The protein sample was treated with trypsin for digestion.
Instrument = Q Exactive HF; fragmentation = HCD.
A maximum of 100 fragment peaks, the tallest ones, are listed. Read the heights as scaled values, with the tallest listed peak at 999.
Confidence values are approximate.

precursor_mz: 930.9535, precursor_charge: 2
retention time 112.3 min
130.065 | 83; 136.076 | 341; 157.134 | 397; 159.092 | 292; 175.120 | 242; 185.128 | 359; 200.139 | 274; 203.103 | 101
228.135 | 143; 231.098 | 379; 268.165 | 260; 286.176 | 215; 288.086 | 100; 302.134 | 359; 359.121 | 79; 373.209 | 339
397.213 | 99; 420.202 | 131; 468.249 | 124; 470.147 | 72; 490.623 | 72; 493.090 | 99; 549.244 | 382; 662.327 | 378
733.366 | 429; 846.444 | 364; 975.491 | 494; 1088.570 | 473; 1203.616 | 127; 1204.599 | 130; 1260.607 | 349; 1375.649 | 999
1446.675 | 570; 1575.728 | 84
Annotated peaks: 175.120 y1, 420.202 y3, 549.244 y4, 662.327 y5, 733.366 y6, 846.444 y7, 975.491 y8, 1088.570 y9, 1375.649 y12, 1446.675 y13, 1575.728 y14, 185.128 b2, 286.176 b3, 268.165 b3-H2O, 397.213 b4-H2O, 468.249 b5-H2O, 157.134 a2, 203.103 internal-TE-CO, 231.098 internal-TE, 302.134 internal-TEA, 359.121 internal-AN(+0.98)GD
Proposed peptide: ALTEAN(+0.98)GDIELAIENMR (secure)
Modifications: deamidation on N6
Calculated mass: 1859.8935 Da
Backbone bonds with an ion: 12 of 16
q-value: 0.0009
Observed mass: 1859.892 Da